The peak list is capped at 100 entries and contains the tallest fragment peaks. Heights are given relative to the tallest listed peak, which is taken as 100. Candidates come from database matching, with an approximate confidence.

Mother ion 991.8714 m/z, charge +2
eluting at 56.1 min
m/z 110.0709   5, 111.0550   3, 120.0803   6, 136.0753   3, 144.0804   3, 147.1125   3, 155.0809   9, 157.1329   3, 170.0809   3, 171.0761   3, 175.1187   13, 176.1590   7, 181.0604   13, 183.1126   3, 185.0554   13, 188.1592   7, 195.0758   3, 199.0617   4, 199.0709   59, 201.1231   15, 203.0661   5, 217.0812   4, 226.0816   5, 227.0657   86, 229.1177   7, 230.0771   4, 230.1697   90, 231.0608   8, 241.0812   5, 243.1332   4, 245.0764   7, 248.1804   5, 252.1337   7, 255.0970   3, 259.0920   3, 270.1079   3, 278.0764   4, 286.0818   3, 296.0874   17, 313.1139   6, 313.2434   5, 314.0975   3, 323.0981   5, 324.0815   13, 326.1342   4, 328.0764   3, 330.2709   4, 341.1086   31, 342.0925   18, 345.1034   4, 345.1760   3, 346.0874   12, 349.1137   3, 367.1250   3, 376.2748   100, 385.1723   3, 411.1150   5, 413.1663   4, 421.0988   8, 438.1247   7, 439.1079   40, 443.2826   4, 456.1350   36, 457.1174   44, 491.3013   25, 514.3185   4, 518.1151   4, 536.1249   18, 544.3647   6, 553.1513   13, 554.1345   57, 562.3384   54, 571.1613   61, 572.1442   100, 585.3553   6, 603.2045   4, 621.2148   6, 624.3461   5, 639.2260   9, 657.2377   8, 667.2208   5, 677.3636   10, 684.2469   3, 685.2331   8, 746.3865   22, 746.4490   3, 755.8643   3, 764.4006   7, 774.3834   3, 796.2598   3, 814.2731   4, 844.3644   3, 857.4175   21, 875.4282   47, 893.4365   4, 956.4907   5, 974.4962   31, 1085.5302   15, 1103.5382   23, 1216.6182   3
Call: [Acetyl]-S[Phospho]DNDDIEVES[Phospho]DADK[TMT6plex]
Assignment confidence: 0.99
Close rivals: none in contention
Modified residues: acetylation on the N-terminus, phosphorylation on S1, phosphorylation on S10 and a TMT 6/10/11-plex tag on K14
Molecular formula: C70[13C]4H118N17[15N]O41P2
Theoretical neutral mass: 1981.7282 Da
Error: +0.0 ppm
Backbone bonds with an ion: 5 of 13
Taxon: Homo sapiens
Measured neutral mass: 1981.728 Da
Fragment ions: 227.0657 is b2-H3PO4 | 230.1697 is cleaved tag | 341.1086 is b3-H3PO4 | 345.1034 is internal-DND | 376.2748 is y1 | 456.1350 is b4-H3PO4 | 491.3013 is y2 | 562.3384 is y3 | 571.1613 is b5-H3PO4 | 677.3636 is y4 | 684.2469 is b6-H3PO4 | 746.3865 is y5-H3PO4 | 844.3644 is y5 | 875.4282 is y6-H3PO4 | 974.4962 is y7-H3PO4 | 1103.5382 is y8-H3PO4 | 1216.6182 is y9-H3PO4

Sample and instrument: This one is from Homo sapiens. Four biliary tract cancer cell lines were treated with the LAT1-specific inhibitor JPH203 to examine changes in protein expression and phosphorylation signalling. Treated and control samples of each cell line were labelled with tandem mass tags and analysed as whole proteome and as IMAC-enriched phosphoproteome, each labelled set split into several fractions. Conditions of this sample: strain: KKU-100; material: biliary tract cancer cells; extract: IMAC phosphopeptide enrichment. The digest was prepared with trypsin. The instrument used was Q Exactive.